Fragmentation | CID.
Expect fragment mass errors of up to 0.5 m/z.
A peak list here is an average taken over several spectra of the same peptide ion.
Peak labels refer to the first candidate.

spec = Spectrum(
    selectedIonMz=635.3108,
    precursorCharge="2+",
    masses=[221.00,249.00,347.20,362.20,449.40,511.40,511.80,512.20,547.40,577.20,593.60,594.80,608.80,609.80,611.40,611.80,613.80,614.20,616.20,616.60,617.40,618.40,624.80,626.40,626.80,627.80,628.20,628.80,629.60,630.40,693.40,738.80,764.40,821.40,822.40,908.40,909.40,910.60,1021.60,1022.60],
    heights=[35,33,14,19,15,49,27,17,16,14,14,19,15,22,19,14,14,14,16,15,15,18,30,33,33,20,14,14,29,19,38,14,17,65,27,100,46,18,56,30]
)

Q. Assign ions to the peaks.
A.
* 347.20 = y3
* 693.40 = y6
* 764.40 = y7
* 821.40 = y8
* 908.40 = y9
* 1021.60 = y10
* 511.40 = y10++
* 249.00 = b2
* 362.20 = b3
* 449.40 = b4
* 577.20 = b6
* 221.00 = a2
* 626.40 = prec-H2O++
* 822.40 = y8 M+1
* 909.40 = y9 M+1
* 1022.60 = y10 M+1

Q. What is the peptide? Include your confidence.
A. TFISGAC[+57.0215]DASIK
Confidence in the match: secure

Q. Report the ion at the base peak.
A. m/z 908.40 corresponds to y9, i.e. the last 9 residues (SGACDASIK), charge 1+.